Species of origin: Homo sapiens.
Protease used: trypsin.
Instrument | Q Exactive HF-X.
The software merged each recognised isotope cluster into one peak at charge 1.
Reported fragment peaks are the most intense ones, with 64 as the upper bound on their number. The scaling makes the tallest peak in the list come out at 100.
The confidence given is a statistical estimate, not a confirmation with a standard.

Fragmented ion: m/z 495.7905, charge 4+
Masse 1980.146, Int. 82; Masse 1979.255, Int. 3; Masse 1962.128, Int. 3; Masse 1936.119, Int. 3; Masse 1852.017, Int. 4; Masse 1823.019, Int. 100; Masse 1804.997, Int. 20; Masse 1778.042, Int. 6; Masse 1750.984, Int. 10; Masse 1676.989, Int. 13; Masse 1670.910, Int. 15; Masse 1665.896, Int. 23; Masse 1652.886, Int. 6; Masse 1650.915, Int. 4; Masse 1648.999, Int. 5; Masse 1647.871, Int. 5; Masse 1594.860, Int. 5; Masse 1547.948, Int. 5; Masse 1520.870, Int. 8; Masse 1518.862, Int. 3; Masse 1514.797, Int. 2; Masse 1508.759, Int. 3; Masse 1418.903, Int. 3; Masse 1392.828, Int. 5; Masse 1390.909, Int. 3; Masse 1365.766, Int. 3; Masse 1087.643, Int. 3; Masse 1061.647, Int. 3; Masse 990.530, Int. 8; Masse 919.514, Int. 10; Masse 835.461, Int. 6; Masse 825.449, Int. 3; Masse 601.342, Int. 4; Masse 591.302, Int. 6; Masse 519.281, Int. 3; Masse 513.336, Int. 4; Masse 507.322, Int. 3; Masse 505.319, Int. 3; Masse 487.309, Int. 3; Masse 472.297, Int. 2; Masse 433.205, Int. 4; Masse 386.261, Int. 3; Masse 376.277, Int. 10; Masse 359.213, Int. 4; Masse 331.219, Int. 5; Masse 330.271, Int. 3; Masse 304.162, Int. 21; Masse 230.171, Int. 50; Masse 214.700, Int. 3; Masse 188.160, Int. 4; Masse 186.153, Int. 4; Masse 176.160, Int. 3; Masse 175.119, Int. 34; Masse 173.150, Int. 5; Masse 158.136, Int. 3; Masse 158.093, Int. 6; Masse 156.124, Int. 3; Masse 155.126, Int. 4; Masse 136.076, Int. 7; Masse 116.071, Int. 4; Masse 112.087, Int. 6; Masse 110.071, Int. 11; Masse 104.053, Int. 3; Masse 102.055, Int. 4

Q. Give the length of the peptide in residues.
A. 10 amino acid residues.

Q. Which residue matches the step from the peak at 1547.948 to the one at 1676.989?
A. A gap of 129.041 fits glutamate (E), residue mass 129.043.

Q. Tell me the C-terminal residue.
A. Arginine, symbol R.

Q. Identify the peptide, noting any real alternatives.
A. [TMT6plex]-TEMIK[TMT6plex]K[TMT6plex]EEER
Estimated confidence: confident, 99%

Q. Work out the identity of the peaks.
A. imm E (102.055); imm M (104.053); imm R-NH3 (112.087); y1-NH3 (158.093); y1 (175.119); tag ion (230.171); y2 (304.162); b1 (331.219); y3 (433.205); b3 (591.302); y5 (919.514); b5 (1061.647); a6 (1390.909); b6 (1418.903); b7 (1547.948); a8 (1648.999); b8 (1676.989); precursor (1980.146)

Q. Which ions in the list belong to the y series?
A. y1, y2, y3 and y5.

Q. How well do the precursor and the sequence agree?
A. Error in ppm: -0.1 (calculated m/z 495.7905).